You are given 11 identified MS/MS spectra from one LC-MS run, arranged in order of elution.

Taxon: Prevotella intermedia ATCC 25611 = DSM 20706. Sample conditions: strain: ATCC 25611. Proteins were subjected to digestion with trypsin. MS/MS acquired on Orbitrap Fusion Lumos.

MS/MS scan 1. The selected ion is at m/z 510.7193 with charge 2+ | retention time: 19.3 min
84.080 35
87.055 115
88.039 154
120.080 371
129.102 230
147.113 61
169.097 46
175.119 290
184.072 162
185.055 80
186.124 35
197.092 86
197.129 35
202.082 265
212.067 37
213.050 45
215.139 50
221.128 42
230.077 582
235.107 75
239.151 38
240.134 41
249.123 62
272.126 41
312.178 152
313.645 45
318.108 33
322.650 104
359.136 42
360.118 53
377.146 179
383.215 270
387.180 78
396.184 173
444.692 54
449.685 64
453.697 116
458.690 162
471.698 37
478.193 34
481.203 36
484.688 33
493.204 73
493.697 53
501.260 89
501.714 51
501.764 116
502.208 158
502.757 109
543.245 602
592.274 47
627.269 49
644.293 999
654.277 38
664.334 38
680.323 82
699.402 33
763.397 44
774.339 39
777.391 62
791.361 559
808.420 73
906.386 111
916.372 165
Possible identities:
1. NDFTC[Carbamidomethyl]AHR [very high]
Error: -0.3 ppm
Species: Prevotella intermedia
Observed mass: 1019.424 Da
Peak labels:
- y1, 175.119
- y2, 312.178
- y3, 383.215
- y4, 543.245
- y4(2+), 272.126
- y5, 644.293
- y5(2+), 322.650
- y6, 791.361
- y6(2+), 396.184
- y7, 906.386
- y7(2+), 453.697
- b2, 230.077
- b3, 377.146
- b4, 478.193
- y5-NH3, 627.269
- y5-H2O(2+), 313.645
- y6-NH3, 774.339
- y6-H2O(2+), 387.180
- y7-H2O(2+), 444.692
- b2-H2O, 212.067
- b2-NH3, 213.050
- b3-H2O, 359.136
- b3-NH3, 360.118
- a1, 87.055
- a2, 202.082
- precursor-H2O(2+), 501.714
- precursor-NH3(2+), 502.208
- FT-CO internal, 221.128
- FT internal, 249.123
- immonium D, 88.039
- immonium F, 120.080

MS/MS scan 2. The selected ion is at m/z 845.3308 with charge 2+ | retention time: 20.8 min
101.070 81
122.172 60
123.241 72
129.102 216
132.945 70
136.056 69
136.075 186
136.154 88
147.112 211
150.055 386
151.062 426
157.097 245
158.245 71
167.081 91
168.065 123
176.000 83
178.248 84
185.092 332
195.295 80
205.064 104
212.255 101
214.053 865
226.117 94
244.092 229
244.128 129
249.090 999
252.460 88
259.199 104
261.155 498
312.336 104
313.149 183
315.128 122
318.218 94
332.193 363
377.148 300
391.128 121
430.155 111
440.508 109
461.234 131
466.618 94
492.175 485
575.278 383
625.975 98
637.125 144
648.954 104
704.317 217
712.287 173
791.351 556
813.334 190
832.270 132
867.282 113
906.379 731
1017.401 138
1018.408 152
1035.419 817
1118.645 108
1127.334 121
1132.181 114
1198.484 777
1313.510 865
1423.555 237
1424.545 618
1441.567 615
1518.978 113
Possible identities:
1. TM[Oxidation]QDYEDSENEANK [very high]
Error: -0.1 ppm
Observed mass: 1688.647 Da
Peak labels:
- y1, 147.112
- y2, 261.155
- y3, 332.193
- y4, 461.234
- y5, 575.278
- y6, 704.317
- y7, 791.351
- y8, 906.379
- y9, 1035.419
- y10, 1198.484
- y11, 1313.510
- y12, 1441.567
- b2, 249.090
- b3, 377.148
- b4, 492.175
- y1-H2O, 129.102
- y2-NH3, 244.128
- y9-H2O, 1017.401
- y12-H2O, 1423.555
- y12-NH3, 1424.545
- y12-H2O(2+), 712.287
- b2-CH4SO, 185.092
- b3-CH4SO, 313.149
- precursor-CH4SO(2+), 813.334
- QD internal, 244.092
- NEA internal, 315.128
- M[Oxidation]QD internal, 391.128
- immonium Q, 101.070
- immonium Y, 136.075
- y9-H2O+i, 1018.408

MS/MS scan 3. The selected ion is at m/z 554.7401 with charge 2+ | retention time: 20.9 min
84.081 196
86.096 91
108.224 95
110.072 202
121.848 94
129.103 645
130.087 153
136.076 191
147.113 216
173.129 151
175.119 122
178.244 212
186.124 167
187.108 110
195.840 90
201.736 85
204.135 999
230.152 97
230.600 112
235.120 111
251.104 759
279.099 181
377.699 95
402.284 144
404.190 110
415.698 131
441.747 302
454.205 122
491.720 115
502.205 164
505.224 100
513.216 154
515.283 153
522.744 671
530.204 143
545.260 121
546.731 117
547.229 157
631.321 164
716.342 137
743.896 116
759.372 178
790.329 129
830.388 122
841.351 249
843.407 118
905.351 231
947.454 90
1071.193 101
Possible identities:
1. DYNHM[Oxidation]LDGK [very high]
Error: +0.1 ppm
Observed mass: 1107.466 Da
Peak labels:
- y1, 147.113
- y2, 204.135
- y6, 716.342
- y7, 830.388
- y7(2+), 415.698
- b2, 279.099
- b4, 530.204
- b6, 790.329
- b7, 905.351
- y1-H2O, 129.103
- y1-NH3, 130.087
- y2-H2O, 186.124
- y2-NH3, 187.108
- y5-CH4SO, 515.283
- b7-CH4SO, 841.351
- a2, 251.104
- a4, 502.205
- precursor-CH4SO(2+), 522.744
- HM[Oxidation]LD internal, 513.216
- immonium K-NH3, 84.081
- immonium L/I, 86.096
- immonium H, 110.072
- immonium Y, 136.076

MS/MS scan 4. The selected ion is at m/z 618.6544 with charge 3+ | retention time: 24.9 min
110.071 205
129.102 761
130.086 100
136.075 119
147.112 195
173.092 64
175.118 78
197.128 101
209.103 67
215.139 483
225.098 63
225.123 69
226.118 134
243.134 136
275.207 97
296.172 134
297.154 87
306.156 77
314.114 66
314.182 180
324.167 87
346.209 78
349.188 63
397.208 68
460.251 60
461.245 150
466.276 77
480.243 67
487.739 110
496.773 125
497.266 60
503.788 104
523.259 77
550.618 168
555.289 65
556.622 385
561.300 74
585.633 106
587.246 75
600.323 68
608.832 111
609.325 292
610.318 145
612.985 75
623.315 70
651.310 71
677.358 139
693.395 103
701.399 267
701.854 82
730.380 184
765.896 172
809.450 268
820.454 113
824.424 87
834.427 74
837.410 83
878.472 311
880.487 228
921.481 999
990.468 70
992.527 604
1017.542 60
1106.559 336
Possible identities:
1. VSHAEAIEHATIEYRK [very high]
Error: -1.0 ppm
Observed mass: 1852.941 Da
Peak labels:
- y1, 147.112
- y3, 466.276
- y6, 809.450
- y7, 880.487
- y8, 1017.542
- y12(2+), 730.380
- y13(2+), 765.896
- y14(2+), 834.427
- y14(3+), 556.622
- y15(3+), 585.633
- b3, 324.167
- b8, 837.410
- b9(2+), 487.739
- b10(2+), 523.259
- y1-H2O, 129.102
- y1-NH3, 130.086
- b3-H2O, 306.156
- a3, 296.172
- immonium H, 110.071
- immonium Y, 136.075
Further peaks fit a co-eluting peptide: KNAPFSTNISR (2+, m/z 617.83): y1 175.118, b3 314.182, y6 677.358, y7 824.424, y8 921.481, y10 1106.559

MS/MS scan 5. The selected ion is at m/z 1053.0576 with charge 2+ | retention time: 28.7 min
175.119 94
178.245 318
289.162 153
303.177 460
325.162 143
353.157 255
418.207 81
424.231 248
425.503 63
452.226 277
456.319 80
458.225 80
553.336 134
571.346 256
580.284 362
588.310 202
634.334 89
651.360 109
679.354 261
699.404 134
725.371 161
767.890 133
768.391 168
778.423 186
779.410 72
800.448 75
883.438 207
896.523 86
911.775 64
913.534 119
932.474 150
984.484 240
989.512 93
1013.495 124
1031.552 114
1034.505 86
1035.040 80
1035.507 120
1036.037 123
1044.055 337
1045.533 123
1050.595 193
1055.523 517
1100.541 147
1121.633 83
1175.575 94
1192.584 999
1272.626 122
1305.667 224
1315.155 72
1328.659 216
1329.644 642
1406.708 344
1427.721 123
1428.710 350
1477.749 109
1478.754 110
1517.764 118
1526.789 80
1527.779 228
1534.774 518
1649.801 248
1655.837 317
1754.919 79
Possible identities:
1. KLTLDGATIHATSAHGLENR [very high]
Error: -0.9 ppm
Observed mass: 2104.101 Da
Peak labels:
- y1, 175.119
- y2, 289.162
- y3, 418.207
- y5, 588.310
- y6, 725.371
- y8, 883.438
- y9, 984.484
- y10, 1055.523
- y11, 1192.584
- y12, 1305.667
- y13, 1406.708
- y14, 1477.749
- y15, 1534.774
- y15(2+), 767.890
- y16, 1649.801
- y18(2+), 932.474
- b4, 456.319
- b5, 571.346
- b7, 699.404
- b8, 800.448
- b9, 913.534
- b10, 1050.595
- b11, 1121.633
- b5-H2O, 553.336
- b16-NH3(2+), 779.410
- precursor-H2O(2+), 1044.055
- y15(2+)+i, 768.391
- y14+i, 1478.754
Further peaks fit a co-eluting peptide: AGSHVQVVGTASPEGGAALNQR (2+, m/z 1053.53): y2 303.177, b4 353.157, b5 452.226, b6 580.284, b7 679.354, b8 778.423, y14 1328.659, y15 1427.721, y16 1526.789

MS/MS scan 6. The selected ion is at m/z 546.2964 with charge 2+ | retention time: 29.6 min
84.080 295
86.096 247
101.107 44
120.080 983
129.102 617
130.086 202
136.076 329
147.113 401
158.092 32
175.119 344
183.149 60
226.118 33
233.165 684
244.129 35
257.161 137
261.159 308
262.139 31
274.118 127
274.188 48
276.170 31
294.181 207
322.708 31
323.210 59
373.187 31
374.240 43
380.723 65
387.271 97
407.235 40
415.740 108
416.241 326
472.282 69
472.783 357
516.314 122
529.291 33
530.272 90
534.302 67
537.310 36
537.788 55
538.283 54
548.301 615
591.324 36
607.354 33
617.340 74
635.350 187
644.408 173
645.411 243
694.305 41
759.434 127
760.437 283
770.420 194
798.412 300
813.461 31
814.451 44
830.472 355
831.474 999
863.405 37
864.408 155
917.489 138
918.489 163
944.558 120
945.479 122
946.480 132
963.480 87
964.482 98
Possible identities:
1. RTLYTYFK [very high]
Error: -2.6 ppm
Observed mass: 1090.578 Da
Peak labels:
- y1, 147.113
- y2, 294.181
- b4, 534.302
- b5, 635.350
- b6, 798.412
- b7, 945.479
- y1-H2O, 129.102
- y1-NH3, 130.086
- y2-H2O, 276.170
- b5-H2O, 617.340
- a5, 607.354
- a6, 770.420
- a7, 917.489
- precursor-NH3(2+), 537.788
- immonium K-NH3, 84.080
- immonium L/I, 86.096
- immonium K, 101.107
- immonium F, 120.080
- immonium Y, 136.076
- b7+i, 946.480
Further peaks fit a co-eluting peptide: FLADKELVR (2+, m/z 545.82): y1 175.119, b2 261.159, y2 274.188, y3 387.271, y4 516.314, y5 644.408, y6 759.434, y7 830.472

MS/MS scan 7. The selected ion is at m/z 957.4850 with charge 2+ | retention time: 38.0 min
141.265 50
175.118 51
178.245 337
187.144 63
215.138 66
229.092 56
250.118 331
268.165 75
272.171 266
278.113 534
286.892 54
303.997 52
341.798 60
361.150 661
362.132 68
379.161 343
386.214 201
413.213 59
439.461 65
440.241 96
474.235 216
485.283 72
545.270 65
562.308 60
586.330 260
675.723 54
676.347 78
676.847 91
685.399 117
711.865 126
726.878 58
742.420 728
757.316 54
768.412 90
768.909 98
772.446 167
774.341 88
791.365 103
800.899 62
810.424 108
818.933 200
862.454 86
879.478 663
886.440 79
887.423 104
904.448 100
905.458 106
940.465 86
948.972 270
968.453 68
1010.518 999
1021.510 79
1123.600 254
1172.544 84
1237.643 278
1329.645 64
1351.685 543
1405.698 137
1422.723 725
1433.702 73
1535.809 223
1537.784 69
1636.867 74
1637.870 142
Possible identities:
1. NYTIANNIMHGVTVNPR [very high]
Error: -1.2 ppm
Observed mass: 1912.955 Da
Peak labels:
- y1, 175.118
- y2, 272.171
- y3, 386.214
- y4, 485.283
- y5, 586.330
- y6, 685.399
- y7, 742.420
- y8, 879.478
- y8(2+), 440.241
- y9, 1010.518
- y10, 1123.600
- y10(2+), 562.308
- y11, 1237.643
- y12, 1351.685
- y12(2+), 676.347
- y13, 1422.723
- y13(2+), 711.865
- y14, 1535.809
- y14(2+), 768.412
- y15, 1636.867
- y15(2+), 818.933
- b2, 278.113
- b3, 379.161
- b7, 791.365
- b8, 904.448
- b10, 1172.544
- y8-NH3, 862.454
- y13-NH3, 1405.698
- y15-NH3(2+), 810.424
- b3-H2O, 361.150
- b3-NH3, 362.132
- b4-H2O, 474.235
- b5-H2O, 545.270
- b7-NH3, 774.341
- b8-H2O, 886.440
- b8-NH3, 887.423
- a2, 250.118
- precursor-NH3(2+), 948.972
- TI-CO internal, 187.144
- TI internal, 215.138
- NN internal, 229.092
- IANN internal, 413.213
- y12(2+)+i, 676.847
- y14(2+)+i, 768.909
- b8+i, 905.458
- y15+i, 1637.870

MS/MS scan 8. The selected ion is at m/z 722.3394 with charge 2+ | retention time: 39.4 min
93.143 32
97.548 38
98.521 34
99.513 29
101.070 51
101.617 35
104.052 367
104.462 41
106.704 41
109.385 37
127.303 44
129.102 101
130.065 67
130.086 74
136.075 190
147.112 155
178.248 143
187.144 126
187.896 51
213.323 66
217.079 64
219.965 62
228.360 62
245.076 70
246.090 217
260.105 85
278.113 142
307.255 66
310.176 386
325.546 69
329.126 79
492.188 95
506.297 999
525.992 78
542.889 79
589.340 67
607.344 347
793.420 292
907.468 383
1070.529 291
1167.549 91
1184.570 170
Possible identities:
1. GAMNYNWTPVYK [very high]
Error: -0.7 ppm
Observed mass: 1442.664 Da
Peak labels:
- y1, 147.112
- y2, 310.176
- y4, 506.297
- y5, 607.344
- y6, 793.420
- y7, 907.468
- y8, 1070.529
- y9, 1184.570
- b3, 260.105
- y1-H2O, 129.102
- y1-NH3, 130.086
- y9-NH3, 1167.549
- a2, 101.070
- MN internal, 246.090
- NY internal, 278.113
- immonium M, 104.052
- immonium Y, 136.075

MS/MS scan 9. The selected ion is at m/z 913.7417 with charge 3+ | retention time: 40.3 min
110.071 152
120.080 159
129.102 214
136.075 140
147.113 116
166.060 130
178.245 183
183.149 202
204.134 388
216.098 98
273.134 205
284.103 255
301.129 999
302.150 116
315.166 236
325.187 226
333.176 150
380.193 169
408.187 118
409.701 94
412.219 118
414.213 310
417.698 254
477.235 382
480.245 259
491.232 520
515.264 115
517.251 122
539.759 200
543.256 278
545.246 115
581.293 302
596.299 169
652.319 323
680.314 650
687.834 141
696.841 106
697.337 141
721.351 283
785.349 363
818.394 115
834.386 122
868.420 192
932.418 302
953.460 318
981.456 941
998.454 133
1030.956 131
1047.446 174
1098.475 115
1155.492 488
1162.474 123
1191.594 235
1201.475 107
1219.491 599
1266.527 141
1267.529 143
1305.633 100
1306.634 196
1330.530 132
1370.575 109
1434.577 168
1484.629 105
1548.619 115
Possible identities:
1. YHLEHPGFPLNSQGDDFGM[Oxidation]TFEGK [very high]
Error: -1.4 ppm
Observed mass: 2738.203 Da
Peak labels:
- y1, 147.113
- y2, 204.134
- y3, 333.176
- y4, 480.245
- y5, 581.293
- y7, 785.349
- y8, 932.418
- y9, 1047.446
- y10, 1162.474
- y11, 1219.491
- y13, 1434.577
- y14, 1548.619
- b2, 301.129
- b3, 414.213
- b4, 543.256
- b5, 680.314
- b7, 834.386
- b7(2+), 417.698
- b8, 981.456
- b8(2+), 491.232
- b9(2+), 539.759
- b10, 1191.594
- b10(2+), 596.299
- b11, 1305.633
- b12(2+), 696.841
- y1-H2O, 129.102
- y3-H2O, 315.166
- y7-CH4SO, 721.351
- y8-CH4SO, 868.420
- y10-CH4SO, 1098.475
- y11-CH4SO, 1155.492
- y11-H2O, 1201.475
- y12-NH3, 1330.530
- y14-CH4SO, 1484.629
- b12-H2O(2+), 687.834
- a2, 273.134
- a4, 515.264
- a5, 652.319
- a8, 953.460
- SQ internal, 216.098
- PGF internal, 302.150
- PLN internal, 325.187
- HLE internal, 380.193
- PLNS internal, 412.219
- HLEH internal, 517.251
- immonium H, 110.071
- immonium F, 120.080
- immonium Y, 136.075
- b12(2+)+i, 697.337

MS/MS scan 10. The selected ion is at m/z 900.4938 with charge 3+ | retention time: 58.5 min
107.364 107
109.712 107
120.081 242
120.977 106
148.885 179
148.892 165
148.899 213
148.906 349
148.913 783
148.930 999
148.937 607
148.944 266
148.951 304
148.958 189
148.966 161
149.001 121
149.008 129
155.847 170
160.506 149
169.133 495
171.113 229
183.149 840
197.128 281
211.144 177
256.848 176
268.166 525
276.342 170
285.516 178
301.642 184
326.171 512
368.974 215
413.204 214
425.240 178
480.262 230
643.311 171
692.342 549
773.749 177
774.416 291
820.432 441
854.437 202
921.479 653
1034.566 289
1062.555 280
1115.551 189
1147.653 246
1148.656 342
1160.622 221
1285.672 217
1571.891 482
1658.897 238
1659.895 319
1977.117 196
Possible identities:
1. VAPLPVESTFSPVEVLITKPDFWK [high]
Error: -1.0 ppm
Observed mass: 2698.460 Da
Peak labels:
- y3, 480.262
- y5, 692.342
- y6, 820.432
- y7, 921.479
- y8, 1034.566
- y9, 1147.653
- y13, 1571.891
- y14, 1658.897
- b2, 171.113
- b3, 268.166
- PVE internal, 326.171
- PVES internal, 413.204
- PVEV internal, 425.240
- immonium F, 120.081
- y9+i, 1148.656
- y14+i, 1659.895

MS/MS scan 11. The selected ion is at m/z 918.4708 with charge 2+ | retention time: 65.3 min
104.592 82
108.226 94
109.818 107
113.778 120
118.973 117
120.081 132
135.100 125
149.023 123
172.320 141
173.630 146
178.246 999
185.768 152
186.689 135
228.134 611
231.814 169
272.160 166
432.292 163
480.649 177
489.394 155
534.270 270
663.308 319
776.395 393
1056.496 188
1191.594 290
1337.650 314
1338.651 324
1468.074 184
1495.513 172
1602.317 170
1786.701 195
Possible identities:
1. LNASLFEWVIENLC[Carbamidomethyl]K [high]
Error: -0.9 ppm
Observed mass: 1834.927 Da
Peak labels:
- y4, 534.270
- y5, 663.308
- y6, 776.395
- y10, 1337.650
- b2, 228.134
- ASL internal, 272.160
- immonium F, 120.081
- y10+i, 1338.651